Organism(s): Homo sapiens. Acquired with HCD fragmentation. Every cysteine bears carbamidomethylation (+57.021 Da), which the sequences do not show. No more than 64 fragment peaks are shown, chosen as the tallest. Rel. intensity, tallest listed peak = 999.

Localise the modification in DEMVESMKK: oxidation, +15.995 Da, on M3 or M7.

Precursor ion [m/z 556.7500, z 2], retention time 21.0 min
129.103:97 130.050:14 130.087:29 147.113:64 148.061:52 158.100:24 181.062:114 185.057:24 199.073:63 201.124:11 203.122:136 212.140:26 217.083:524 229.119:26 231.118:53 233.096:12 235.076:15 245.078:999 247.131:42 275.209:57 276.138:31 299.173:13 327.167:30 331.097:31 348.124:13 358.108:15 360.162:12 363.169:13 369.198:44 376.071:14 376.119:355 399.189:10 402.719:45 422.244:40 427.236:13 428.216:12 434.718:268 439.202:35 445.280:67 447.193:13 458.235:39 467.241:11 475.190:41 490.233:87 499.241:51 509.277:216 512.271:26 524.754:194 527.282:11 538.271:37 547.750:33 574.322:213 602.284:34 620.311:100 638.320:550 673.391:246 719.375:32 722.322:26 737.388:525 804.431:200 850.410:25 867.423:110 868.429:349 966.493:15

Localization to M7 is in line with b3 at 376.119, y5 at 638.320 and y6 at 737.388; localization to M3 is not. The modification is placed on M7, which gives DEMVESM[Oxidation]KK.

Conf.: 90%
Ions assigned: 245.078 is b2 | 638.320 is y5 | 737.388 is y6 | 217.083 is a2 | 376.119 is b3 | 868.429 is y7 | 434.718 is y7²⁺ | 673.391 is y6-CH4SO | 509.277 is y4 | 574.322 is y5-CH4SO | 804.431 is y7-CH4SO | 524.754 is parent-CH4SO²⁺ | 203.122 is internal MV-CO | 620.311 is y5-H2O | 129.103 is y1-H2O | 490.233 is y8-H2O²⁺ | 445.280 is y4-CH4SO | 147.113 is y1 | 275.209 is y2 | 231.118 is internal MV | 499.241 is y8²⁺ | 402.719 is y7-CH4SO²⁺ | 369.198 is y6²⁺ | 475.190 is b4 | 422.244 is y3 | 547.750 is parent-H2O²⁺ | 719.375 is y6-H2O | 276.138 is internal M[Oxidation]K | 130.087 is y1-NH3 | 229.119 is internal VE | 235.076 is internal SM[Oxidation] | 358.108 is b3-H2O | 363.169 is internal SM[Oxidation]K | 348.124 is a3 | 447.193 is a4 | 360.162 is internal EMV | 467.241 is y8-CH4SO²⁺ | 201.124 is internal VE-CO